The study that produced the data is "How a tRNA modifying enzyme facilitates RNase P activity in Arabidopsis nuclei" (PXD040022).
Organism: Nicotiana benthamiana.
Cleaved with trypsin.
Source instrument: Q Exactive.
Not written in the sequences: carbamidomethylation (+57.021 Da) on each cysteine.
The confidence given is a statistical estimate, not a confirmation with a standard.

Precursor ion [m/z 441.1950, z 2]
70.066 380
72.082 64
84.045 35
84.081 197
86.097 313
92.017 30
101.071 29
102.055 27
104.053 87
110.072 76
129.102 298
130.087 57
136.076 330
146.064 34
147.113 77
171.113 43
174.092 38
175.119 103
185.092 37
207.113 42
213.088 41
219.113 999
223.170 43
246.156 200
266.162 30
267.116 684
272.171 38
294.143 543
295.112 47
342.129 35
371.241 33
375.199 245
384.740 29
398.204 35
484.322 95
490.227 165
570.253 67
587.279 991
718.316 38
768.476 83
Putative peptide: YMPDEAR
Est. probability: 95%
Modifications: none
Formula: C37H56N10O13S
Intensity explained: 60%
Cleavages seen: 6 of 6
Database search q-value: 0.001
Precursor neutral mass: 880.375 Da
Matched peaks: 175.119 is y1 +R | 246.156 is y2 +A | 375.199 is y3 +E | 490.227 is y4 +D | 587.279 is y5 +P | 294.143 is y5++ | 718.316 is y6 +M | 295.112 is b2 +YM | 570.253 is y5-NH3 | 267.116 is a2 | 185.092 is int(PD-CO) | 213.088 is int(PD) | 342.129 is int(PDE) | 70.066 is imm P | 84.045 is imm E-H2O | 102.055 is imm E | 104.053 is imm M | 136.076 is imm Y